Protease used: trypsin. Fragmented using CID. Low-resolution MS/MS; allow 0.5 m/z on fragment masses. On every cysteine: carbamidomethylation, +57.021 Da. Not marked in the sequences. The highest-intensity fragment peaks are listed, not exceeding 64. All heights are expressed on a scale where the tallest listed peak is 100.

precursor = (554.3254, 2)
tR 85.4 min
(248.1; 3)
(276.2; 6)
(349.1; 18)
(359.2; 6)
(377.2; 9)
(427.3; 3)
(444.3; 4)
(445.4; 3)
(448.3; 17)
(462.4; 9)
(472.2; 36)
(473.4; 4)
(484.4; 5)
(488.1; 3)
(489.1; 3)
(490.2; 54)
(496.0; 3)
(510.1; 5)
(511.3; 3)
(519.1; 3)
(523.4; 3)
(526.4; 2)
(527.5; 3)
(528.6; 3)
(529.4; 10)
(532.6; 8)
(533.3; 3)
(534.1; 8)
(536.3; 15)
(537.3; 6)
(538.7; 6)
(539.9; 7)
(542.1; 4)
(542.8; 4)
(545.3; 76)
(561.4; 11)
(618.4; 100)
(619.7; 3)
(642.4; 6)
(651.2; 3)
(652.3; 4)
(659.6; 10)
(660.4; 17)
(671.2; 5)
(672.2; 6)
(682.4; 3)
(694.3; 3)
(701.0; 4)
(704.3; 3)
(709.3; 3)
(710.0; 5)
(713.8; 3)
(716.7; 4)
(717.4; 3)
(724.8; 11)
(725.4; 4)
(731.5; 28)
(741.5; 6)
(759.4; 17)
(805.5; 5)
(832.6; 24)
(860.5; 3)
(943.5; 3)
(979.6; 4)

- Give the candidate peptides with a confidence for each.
  AGFTLGIVTTK
Confidence in the match: almost certain, 99%
Other contenders: none found

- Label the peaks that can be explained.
  618.4 is y_6 | 545.3 is p-H2O++ | 490.2 is b_5 | 472.2 is b_5-H2O | 731.5 is y_7 | 832.6 is y_8 | 349.1 is y_3 or a_4 | 448.3 is y_4 | 660.4 is b_7 | 759.4 is b_8 | 561.4 is y_5 | 529.4 is b_6-H2O | 377.2 is b_4 | 741.5 is b_8-H2O | 276.2 is b_3 | 359.2 is b_4-H2O | 642.4 is b_7-H2O | 473.4 is b_5-H2O isotope | 979.6 is y_9 | 860.5 is b_9 | 943.5 is b_10-H2O

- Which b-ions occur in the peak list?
  b3, b4, b5, b7, b8 and b9.